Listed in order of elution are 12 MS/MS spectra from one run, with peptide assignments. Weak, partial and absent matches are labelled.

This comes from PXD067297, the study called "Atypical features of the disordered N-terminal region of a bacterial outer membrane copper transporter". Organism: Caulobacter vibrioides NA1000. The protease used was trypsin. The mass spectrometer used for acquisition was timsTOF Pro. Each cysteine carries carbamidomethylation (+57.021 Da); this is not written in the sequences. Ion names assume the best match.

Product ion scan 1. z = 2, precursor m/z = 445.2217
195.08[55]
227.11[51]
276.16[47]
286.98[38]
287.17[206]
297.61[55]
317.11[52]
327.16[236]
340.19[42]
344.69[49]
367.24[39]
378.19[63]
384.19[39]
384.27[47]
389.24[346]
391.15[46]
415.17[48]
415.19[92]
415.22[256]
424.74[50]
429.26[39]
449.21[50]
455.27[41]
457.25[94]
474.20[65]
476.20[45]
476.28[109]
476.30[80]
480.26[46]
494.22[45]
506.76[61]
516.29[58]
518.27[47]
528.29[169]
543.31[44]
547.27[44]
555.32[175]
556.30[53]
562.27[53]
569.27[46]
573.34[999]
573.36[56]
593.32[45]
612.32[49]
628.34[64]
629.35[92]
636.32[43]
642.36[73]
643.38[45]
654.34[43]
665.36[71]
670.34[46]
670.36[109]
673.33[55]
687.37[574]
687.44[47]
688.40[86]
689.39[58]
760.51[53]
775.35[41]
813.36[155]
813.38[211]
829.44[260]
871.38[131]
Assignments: {"276.16": "y2", "287.17": "y5(2+)", "317.11": "b3", "389.24": "y3", "476.28": "y4", "555.32": "y5-H2O", "556.30": "y5-NH3", "670.34": "y6-NH3", "687.37": "y6"}
Best candidate: SDNPSITR
Estimated confidence: 99%
Taxon: Caulobacter vibrioides
Neutral mass: 888.429 Da
Residues the ladder does not order: S1-D2, T7-R8

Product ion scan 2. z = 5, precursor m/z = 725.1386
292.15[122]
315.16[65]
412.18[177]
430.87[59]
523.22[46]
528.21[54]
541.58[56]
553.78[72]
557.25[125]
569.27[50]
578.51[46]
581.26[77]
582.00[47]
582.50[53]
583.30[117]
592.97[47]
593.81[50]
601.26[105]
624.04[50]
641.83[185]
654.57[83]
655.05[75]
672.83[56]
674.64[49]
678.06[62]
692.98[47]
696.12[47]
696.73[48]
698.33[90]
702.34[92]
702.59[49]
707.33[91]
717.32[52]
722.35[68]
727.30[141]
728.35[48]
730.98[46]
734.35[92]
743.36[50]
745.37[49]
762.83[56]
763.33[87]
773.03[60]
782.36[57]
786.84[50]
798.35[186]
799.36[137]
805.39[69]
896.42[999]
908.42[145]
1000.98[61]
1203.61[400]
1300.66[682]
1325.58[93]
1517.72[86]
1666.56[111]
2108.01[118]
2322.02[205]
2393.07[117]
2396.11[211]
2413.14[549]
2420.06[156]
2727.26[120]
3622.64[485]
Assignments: {"292.15": "y5(2+)", "528.21": "b5", "553.78": "y10(2+)", "583.30": "y5", "592.97": "y16(3+)", "641.83": "y12-H2O(2+)", "698.33": "y6", "727.30": "b7", "734.35": "b8-CH4SO", "782.36": "y7-NH3", "798.35": "b8", "799.36": "y7", "896.42": "y8", "1203.61": "y11", "1300.66": "y12", "2108.01": "y19", "2322.02": "b22", "2396.11": "y22-NH3", "2413.14": "y22", "2727.26": "y25"}
Best candidate: M(ox)PGPEQAAPQADPHAGHHMHHAPPPIPTDHAAER
Estimated confidence: 85%
Taxon: Caulobacter vibrioides
Neutral mass: 3620.657 Da
Residues the ladder does not order: M1-E5, Q6-A7, Q10-D12, P13-A15, G16-H18, M19-A22, P25-I26, H30-R34

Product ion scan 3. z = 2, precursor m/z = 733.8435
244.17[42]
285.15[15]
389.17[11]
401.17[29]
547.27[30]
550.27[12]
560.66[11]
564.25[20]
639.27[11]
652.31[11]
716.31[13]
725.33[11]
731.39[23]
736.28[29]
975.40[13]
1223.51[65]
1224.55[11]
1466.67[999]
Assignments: {"244.17": "y2", "401.17": "b3", "547.27": "y5", "564.25": "b4", "725.33": "precursor-NH3(2+)", "731.39": "y7", "736.28": "b6", "1223.51": "b11", "1466.67": "precursor"}
Best candidate: REDYGDIASTDPK
Estimated confidence: 90%
Taxon: Caulobacter vibrioides
Neutral mass: 1465.672 Da
Residues the ladder does not order: R1-D3, G5-D6, I7-A8, S9-D11, P12-K13

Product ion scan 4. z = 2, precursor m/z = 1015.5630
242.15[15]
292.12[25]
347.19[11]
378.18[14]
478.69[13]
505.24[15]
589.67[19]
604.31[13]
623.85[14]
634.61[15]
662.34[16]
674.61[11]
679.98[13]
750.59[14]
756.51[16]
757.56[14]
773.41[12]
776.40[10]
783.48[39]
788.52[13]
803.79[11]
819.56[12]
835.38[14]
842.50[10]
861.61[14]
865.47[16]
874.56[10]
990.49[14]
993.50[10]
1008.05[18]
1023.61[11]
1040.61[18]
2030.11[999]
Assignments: {"505.24": "b4", "604.31": "b5", "776.40": "b7", "990.49": "b9", "1023.61": "y10-NH3", "1040.61": "y10", "2030.11": "precursor"}
Best candidate: NVYQVTAVDGAGKPLKVDR
Estimated confidence: 60%
Neutral mass: 2029.111 Da

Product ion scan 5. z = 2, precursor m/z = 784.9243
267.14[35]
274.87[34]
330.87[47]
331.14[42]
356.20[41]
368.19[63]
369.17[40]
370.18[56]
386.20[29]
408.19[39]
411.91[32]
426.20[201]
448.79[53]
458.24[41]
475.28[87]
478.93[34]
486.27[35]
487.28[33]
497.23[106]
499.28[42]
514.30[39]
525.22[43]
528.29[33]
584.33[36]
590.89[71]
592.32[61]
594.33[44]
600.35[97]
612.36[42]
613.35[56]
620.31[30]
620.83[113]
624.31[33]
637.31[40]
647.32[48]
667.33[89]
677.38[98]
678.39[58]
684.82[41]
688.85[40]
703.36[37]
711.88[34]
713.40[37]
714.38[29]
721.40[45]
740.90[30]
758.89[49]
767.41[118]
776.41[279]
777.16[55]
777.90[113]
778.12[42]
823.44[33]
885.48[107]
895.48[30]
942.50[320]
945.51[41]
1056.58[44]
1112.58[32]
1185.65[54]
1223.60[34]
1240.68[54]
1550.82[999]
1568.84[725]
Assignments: {"369.17": "b4-NH3", "386.20": "b4", "426.20": "b5-NH3", "475.28": "y5", "497.23": "b6-NH3", "528.29": "y11(2+)", "592.32": "y13(2+)", "594.33": "y6-H2O", "620.83": "y14(2+)", "667.33": "b8-NH3", "677.38": "y15(2+)", "703.36": "b16-NH3(2+)", "711.88": "b16(2+)", "713.40": "y7", "767.41": "b9-H2O", "776.41": "precursor-NH3(2+)", "885.48": "y9", "942.50": "y10", "1240.68": "y14", "1568.84": "precursor"}
Best candidate: QSLGGALGTATHGTGIK
Estimated confidence: 99%
Taxon: Caulobacter vibrioides
Neutral mass: 1567.834 Da
Residues the ladder does not order: Q1-S2, G5-A6, T9-A10, T11-H12, G13-I16

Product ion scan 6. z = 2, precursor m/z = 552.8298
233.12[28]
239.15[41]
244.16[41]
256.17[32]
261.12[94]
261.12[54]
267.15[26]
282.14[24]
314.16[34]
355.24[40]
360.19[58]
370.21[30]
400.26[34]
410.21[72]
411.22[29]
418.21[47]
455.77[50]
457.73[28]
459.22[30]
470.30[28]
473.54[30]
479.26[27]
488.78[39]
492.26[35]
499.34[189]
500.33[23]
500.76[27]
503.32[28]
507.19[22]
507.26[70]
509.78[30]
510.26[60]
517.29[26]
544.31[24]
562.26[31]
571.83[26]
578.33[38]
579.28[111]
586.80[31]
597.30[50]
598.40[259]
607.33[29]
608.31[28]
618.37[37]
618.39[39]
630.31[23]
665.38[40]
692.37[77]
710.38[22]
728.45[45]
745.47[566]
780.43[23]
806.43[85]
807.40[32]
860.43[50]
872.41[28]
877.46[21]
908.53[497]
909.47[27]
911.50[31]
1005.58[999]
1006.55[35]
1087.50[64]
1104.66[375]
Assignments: {"244.16": "y2", "256.17": "int VR", "261.12": "int PY", "355.24": "int VVR", "360.19": "b3", "400.26": "y3", "410.21": "int YFV", "479.26": "a4", "499.34": "y4", "507.26": "b4", "544.31": "precursor-NH3(2+)", "598.40": "y5", "728.45": "y6-NH3", "745.47": "y6", "908.53": "y7", "1005.58": "y8"}
Best candidate: VPYFVVRPK
Estimated confidence: 99%
Taxon: Caulobacter vibrioides
Neutral mass: 1103.645 Da
Residues the ladder does not order: P8-K9

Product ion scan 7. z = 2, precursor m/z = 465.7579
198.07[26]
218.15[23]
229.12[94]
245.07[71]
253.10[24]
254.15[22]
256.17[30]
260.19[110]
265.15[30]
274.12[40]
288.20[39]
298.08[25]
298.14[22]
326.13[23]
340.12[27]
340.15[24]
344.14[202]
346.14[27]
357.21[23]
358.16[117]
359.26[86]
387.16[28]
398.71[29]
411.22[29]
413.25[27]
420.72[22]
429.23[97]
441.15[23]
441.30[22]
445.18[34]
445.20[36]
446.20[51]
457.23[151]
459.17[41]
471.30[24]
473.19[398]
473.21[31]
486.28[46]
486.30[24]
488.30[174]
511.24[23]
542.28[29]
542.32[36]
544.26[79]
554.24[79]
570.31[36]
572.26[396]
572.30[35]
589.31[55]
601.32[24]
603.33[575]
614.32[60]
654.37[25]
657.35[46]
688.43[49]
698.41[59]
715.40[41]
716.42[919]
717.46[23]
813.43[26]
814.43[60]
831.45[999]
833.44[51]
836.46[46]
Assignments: {"229.12": "int DI", "260.19": "y2", "340.15": "int IDE-H2O", "358.16": "int IDE", "359.26": "y3", "457.23": "int IDEV", "473.19": "int DIDE", "488.30": "y4", "544.26": "a5", "554.24": "b5-H2O", "572.26": "b5", "603.33": "y5", "698.41": "y6-H2O", "716.42": "y6", "813.43": "y7-H2O", "814.43": "y7-NH3", "831.45": "y7"}
Best candidate: VDIDEVIK
Estimated confidence: 99%
Taxon: Caulobacter vibrioides
Neutral mass: 929.501 Da
Residues the ladder does not order: I7-K8

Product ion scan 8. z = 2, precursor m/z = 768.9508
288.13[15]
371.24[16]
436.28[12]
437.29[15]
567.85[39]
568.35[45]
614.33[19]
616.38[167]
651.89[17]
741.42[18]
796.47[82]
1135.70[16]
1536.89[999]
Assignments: {"288.13": "b3-H2O", "371.24": "y3", "567.85": "y10(2+)", "568.35": "y10(2+) iso1", "616.38": "y11(2+)", "651.89": "y12(2+)", "741.42": "b7", "796.47": "y7", "1536.89": "precursor"}
Best candidate: FSAPPLKPSQIPVR
Estimated confidence: 90%
Taxon: Caulobacter vibrioides
Neutral mass: 1535.887 Da
Residues the ladder does not order: F1-S2, P5-K7, P8-I11, P12-R14

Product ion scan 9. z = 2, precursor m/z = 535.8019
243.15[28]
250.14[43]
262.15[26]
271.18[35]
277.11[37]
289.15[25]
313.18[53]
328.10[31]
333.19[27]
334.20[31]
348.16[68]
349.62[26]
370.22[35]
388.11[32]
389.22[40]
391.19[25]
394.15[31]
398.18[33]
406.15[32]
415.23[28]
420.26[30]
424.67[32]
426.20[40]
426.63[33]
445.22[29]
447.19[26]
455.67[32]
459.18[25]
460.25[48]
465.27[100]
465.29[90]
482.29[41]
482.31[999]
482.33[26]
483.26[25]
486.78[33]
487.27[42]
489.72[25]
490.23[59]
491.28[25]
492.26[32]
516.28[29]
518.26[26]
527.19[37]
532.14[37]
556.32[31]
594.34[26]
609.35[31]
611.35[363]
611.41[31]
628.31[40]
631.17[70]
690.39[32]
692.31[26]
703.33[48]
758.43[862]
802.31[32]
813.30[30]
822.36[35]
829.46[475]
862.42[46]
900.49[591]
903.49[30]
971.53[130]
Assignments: {"271.18": "y2-NH3", "277.11": "int FE", "313.18": "b4", "348.16": "int AFE", "415.23": "y7(2+)", "460.25": "b5", "465.29": "y4-NH3", "482.31": "y4", "594.34": "y5-NH3", "611.35": "y5", "758.43": "y6", "829.46": "y7", "900.49": "y8", "971.53": "y9"}
Best candidate: VAAAFEPPLR
Estimated confidence: 99%
Taxon: Caulobacter vibrioides
Neutral mass: 1069.589 Da
Residues the ladder does not order: P7-R10

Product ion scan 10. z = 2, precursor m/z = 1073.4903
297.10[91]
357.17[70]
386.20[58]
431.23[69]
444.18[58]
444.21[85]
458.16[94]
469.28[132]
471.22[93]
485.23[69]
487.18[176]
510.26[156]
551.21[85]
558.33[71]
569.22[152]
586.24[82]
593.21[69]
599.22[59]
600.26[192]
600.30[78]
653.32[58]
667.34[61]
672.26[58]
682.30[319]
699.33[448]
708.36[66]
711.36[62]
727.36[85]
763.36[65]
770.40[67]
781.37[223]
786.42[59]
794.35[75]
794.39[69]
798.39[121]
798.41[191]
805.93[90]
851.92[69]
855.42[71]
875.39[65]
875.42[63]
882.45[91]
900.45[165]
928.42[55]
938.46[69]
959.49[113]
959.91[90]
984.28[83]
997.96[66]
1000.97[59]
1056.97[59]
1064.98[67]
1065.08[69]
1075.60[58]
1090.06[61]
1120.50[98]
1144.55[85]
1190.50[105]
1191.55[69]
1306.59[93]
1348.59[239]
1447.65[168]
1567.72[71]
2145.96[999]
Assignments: {"444.18": "b4", "510.26": "y4", "569.22": "b6-NH3", "586.24": "b6", "682.30": "b7-NH3", "699.33": "b7", "770.40": "a8", "781.37": "b8-NH3", "798.39": "b8", "851.92": "y16(2+)", "875.39": "y7", "938.46": "b10-H2O", "1064.98": "precursor-NH3(2+)", "1190.50": "y10", "1348.59": "y12", "1447.65": "y13", "2145.96": "precursor"}
Best candidate: VDDNAALVTGAEDFSMYAEK
Estimated confidence: 90%
Taxon: Caulobacter vibrioides
Neutral mass: 2144.966 Da
Residues the ladder does not order: V1-N4, T9-G10, A11-D13, F14-M16, Y17-K20

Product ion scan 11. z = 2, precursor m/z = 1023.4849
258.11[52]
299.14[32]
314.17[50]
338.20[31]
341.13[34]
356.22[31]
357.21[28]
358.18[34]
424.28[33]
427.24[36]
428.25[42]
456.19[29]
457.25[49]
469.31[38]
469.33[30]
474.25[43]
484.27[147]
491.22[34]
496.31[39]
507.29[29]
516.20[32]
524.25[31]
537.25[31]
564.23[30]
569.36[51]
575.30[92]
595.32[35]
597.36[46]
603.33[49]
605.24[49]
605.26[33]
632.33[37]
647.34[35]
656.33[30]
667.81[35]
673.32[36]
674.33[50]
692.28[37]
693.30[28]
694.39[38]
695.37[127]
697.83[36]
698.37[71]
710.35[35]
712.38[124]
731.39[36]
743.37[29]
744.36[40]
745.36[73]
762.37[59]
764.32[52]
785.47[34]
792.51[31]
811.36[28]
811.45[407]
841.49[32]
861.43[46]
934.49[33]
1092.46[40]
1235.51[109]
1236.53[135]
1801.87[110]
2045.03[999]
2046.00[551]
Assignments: {"338.20": "b3-H2O", "356.22": "b3", "427.24": "b4", "484.27": "b5", "597.36": "b6", "605.24": "y5", "667.81": "y12(2+)", "692.28": "y6", "712.38": "b7", "811.45": "b8", "1235.51": "y11"}
Best candidate: EILAGLDVPDPYASDEEGR
Estimated confidence: 90%
Taxon: Caulobacter vibrioides
Neutral mass: 2044.955 Da
Residues the ladder does not order: E1-L3, P9-A13, D15-R19

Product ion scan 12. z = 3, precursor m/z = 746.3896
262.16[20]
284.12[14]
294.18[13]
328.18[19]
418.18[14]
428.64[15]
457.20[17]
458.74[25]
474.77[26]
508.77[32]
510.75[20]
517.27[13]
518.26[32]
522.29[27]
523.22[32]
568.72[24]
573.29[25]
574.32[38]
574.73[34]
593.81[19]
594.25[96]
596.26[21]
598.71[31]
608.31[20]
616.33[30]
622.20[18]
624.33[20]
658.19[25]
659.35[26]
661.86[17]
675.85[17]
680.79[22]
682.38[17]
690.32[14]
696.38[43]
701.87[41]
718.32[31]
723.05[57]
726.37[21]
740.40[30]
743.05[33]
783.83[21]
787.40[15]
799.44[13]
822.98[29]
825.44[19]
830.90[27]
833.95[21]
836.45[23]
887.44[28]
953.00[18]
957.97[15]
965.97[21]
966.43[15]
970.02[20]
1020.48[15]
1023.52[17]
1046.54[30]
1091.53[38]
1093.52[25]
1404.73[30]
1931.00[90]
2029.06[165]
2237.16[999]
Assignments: {"517.27": "b10(2+)", "593.81": "b12-NH3(2+)", "594.25": "b6", "675.85": "b13(2+)", "690.32": "b7-NH3", "701.87": "y12(2+)", "726.37": "b14(2+)", "740.40": "precursor-H2O(3+)", "887.44": "y7", "1091.53": "y9", "2029.06": "y18"}
Best candidate: AHVGNDIKPTLGFTYFLTDK
Estimated confidence: 90%
Taxon: Caulobacter vibrioides
Neutral mass: 2236.147 Da
Residues the ladder does not order: A1-H2, V3-D6, I7-K8, P9-T10, G12-F13, Y15-K20